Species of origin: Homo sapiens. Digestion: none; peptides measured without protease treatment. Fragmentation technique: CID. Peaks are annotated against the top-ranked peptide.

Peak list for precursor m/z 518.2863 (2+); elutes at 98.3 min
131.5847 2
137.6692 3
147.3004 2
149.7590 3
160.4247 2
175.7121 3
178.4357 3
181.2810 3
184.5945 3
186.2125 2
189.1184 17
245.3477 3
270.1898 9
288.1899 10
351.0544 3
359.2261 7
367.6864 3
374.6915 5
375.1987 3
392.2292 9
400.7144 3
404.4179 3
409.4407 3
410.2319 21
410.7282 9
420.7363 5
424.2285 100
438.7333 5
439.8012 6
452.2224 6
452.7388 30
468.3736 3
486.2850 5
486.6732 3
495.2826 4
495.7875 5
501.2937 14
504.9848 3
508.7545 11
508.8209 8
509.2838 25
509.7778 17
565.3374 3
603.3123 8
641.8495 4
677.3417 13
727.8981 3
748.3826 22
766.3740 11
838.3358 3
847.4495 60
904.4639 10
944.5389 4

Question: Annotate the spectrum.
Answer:
ion	m/z
y(2) +GL	189.12
y(3) +V	288.19
y(4) +A	359.23
y(6) +PM[+15.9949]	603.31
y(7) +Y	766.37
b(2) +LR	270.19
b(5) +YPM[+15.9949]	677.34
b(6) +A	748.38
b(6) 2+	374.69
b(7) +V	847.45
b(7) 2+	424.23
b(8) +G	904.46
b(8) 2+	452.74
prec-CH4SO 2+	486.29
prec-H2O 2+	509.28
prec-NH3 2+	509.78

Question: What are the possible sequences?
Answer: LRYPM[+15.9949]AVGL (almost certain, 98%)

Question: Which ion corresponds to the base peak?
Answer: The peak at m/z 424.2285 belongs to b(7) 2+, i.e. the first 7 residues (LRYPMAV), charge 2+.

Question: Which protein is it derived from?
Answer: Large ribosomal subunit protein eL36 (RPL36, Q9Y3U8), residues 3 to 11.

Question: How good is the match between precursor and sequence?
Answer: The calculated m/z comes out at 518.2864, for an error of -0.2 ppm.